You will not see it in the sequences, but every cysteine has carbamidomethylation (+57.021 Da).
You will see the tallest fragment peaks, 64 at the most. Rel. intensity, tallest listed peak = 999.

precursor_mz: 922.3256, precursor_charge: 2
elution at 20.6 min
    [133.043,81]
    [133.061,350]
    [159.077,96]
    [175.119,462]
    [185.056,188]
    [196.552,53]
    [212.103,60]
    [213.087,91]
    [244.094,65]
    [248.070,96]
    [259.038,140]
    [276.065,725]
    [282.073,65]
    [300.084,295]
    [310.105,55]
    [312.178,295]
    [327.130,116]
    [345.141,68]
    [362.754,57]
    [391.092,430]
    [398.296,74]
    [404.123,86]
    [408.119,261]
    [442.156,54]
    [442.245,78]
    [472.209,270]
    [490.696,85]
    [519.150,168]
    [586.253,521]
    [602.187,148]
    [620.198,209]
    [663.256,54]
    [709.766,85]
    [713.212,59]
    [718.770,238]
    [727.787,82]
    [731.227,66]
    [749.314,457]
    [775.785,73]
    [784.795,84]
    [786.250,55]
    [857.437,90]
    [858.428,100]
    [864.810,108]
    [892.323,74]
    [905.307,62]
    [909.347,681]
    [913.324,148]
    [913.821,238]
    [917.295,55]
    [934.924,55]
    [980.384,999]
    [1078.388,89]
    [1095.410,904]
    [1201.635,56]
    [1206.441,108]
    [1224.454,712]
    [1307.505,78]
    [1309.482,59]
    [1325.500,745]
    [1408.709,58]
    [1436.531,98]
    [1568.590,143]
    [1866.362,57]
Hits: not identified

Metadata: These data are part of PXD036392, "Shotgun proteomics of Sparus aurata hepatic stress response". The sample analysed here came from Sparus aurata. Recorded for this sample: material: liver; trial: net handling; time: 45 days. The digesting enzyme was trypsin. Acquisition instrument: Q Exactive.